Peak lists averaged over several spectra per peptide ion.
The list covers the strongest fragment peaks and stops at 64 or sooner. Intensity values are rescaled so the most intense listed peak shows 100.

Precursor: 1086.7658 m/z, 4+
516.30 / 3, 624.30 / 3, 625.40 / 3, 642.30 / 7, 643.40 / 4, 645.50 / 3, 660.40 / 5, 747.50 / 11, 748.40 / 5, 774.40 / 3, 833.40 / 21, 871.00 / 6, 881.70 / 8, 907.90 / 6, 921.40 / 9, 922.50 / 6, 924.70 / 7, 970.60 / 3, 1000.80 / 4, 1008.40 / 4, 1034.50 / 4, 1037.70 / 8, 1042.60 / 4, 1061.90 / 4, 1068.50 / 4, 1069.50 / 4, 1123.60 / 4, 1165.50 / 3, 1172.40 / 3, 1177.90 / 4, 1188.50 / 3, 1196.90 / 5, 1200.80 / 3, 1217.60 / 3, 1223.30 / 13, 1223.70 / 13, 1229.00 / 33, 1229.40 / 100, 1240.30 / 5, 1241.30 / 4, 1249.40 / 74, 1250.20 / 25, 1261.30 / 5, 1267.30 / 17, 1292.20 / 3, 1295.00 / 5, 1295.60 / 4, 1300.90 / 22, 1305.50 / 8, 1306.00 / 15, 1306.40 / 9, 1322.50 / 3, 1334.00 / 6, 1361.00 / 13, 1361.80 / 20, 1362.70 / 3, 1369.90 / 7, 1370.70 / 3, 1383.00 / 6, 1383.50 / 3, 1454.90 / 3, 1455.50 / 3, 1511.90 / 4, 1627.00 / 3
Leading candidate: TPFVTNPGYDTENGIQLPGTSHQQPSVGQQMIFEEHGFR
Assignment confidence: 99%
Could also be: none
Formula: C191H283N53O62S
Theoretical neutral mass: 4343.0342 Da
Share of listed intensity explained: 57%
Cleavages seen: 18 of 38
Source protein: Fibronectin (Fn1, P04937)
Protein's organism: Rattus norvegicus
Annotation:
516.30 / 3 (y4), 624.30 / 3 (none), 625.40 / 3 (none), 642.30 / 7 (b6-H2O), 643.40 / 4 (none), 645.50 / 3 (y5), 660.40 / 5 (b6), 747.50 / 11 (b14^2+), 748.40 / 5 (none), 774.40 / 3 (y6), 833.40 / 21 (none), 871.00 / 6 (none), 881.70 / 8 (y15^2+), 907.90 / 6 (none), 921.40 / 9 (y7), 922.50 / 6 (y7 isotope), 924.70 / 7 (none), 970.60 / 3 (none), 1000.80 / 4 (none), 1008.40 / 4 (none), 1034.50 / 4 (y8), 1037.70 / 8 (none), 1042.60 / 4 (none), 1061.90 / 4 (none), 1068.50 / 4 (none), 1069.50 / 4 (none), 1123.60 / 4 (none), 1165.50 / 3 (y9), 1172.40 / 3 (none), 1177.90 / 4 (none), 1188.50 / 3 (none), 1196.90 / 5 (none), 1200.80 / 3 (y21^2+), 1217.60 / 3 (none), 1223.30 / 13 (y33-H2O^3+ or y33-NH3^3+), 1223.70 / 13 (none), 1229.00 / 33 (none), 1229.40 / 100 (y33^3+), 1240.30 / 5 (none), 1241.30 / 4 (none), 1249.40 / 74 (y22^2+), 1250.20 / 25 (none), 1261.30 / 5 (none), 1267.30 / 17 (y34^3+), 1292.20 / 3 (b24^2+), 1295.00 / 5 (none), 1295.60 / 4 (none), 1300.90 / 22 (y35^3+), 1305.50 / 8 (none), 1306.00 / 15 (y23^2+), 1306.40 / 9 (none), 1322.50 / 3 (b12), 1334.00 / 6 (none), 1361.00 / 13 (y24-H2O^2+ or y24-NH3^2+), 1361.80 / 20 (none), 1362.70 / 3 (none), 1369.90 / 7 (y24^2+), 1370.70 / 3 (none), 1383.00 / 6 (none), 1383.50 / 3 (none), 1454.90 / 3 (y26^2+), 1455.50 / 3 (none), 1511.90 / 4 (y27^2+), 1627.00 / 3 (y29^2+)

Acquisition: Organism(s): Rattus norvegicus. Which fragmentation method? CID. Fragment m/z values are accurate only to about 0.5.